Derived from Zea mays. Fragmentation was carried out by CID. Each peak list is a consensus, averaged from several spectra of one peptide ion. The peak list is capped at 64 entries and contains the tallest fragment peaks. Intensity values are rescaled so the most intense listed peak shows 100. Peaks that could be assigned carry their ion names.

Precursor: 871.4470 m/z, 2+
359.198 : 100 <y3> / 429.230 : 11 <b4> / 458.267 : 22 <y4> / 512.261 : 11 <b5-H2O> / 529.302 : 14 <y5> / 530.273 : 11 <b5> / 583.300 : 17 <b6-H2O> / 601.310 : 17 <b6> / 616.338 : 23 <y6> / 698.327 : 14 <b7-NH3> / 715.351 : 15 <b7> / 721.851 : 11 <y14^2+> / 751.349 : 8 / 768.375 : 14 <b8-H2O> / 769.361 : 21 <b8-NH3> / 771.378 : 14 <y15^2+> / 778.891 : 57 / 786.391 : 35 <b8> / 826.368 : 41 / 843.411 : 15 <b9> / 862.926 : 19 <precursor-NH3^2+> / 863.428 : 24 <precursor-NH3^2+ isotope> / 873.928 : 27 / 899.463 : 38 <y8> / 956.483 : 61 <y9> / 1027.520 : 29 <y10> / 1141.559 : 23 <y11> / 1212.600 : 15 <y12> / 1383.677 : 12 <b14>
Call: LSVETANAGPWSAVPSR
Conf.: 99%
Lower-ranked matches: -
Modifications: none | Share of listed intensity explained: 81% | Cleavages seen: 12 of 16 | Residues whose order the peaks leave open: L1-S2, P10-W11, P15-R17